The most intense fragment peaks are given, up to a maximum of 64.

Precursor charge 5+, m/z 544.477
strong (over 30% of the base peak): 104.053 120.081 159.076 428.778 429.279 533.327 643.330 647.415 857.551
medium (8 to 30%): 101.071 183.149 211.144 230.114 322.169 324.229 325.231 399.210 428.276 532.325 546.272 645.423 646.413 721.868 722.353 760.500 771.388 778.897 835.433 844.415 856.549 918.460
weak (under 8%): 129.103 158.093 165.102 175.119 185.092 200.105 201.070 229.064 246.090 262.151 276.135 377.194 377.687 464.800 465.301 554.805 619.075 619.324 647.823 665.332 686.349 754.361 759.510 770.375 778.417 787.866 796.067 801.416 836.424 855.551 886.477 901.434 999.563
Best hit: MNAQDELKIRDMEILFQPFHSR, 99%
Chemical formula: C119H188N34O35S2; Theoretical neutral mass: 2717.3418 Da; Share of listed intensity explained: 35%; Bond coverage: 11 of 21; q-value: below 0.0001
Explained peaks: {"175.119": "y1", "262.151": "y2", "399.210": "y3", "546.272": "y4", "643.330": "y5", "322.169": "y5++", "771.388": "y6", "918.460": "y7", "801.416": "y19+++", "246.090": "b2", "787.866": "b13++", "844.415": "b14++", "158.093": "y1-NH3", "754.361": "y6-NH3", "377.194": "y6-H2O++", "377.687": "y6-NH3++", "901.434": "y7-NH3", "229.064": "b2-NH3", "101.071": "Imm-Q", "104.053": "Imm-M", "120.081": "Imm-F"}

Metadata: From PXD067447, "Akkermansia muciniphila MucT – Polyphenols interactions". Species sampled: Akkermansia muciniphila ATCC BAA-835. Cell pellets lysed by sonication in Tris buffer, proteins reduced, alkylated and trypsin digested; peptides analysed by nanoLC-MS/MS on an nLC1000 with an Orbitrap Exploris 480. The sample: strain: MucT (ATCC BAA-835); material: cells; medium: basal medium; treatment: vehicle control; time: 21 h. Enzyme used for proteolysis: trypsin. Instrument: Orbitrap Exploris 480; fragmentation: HCD.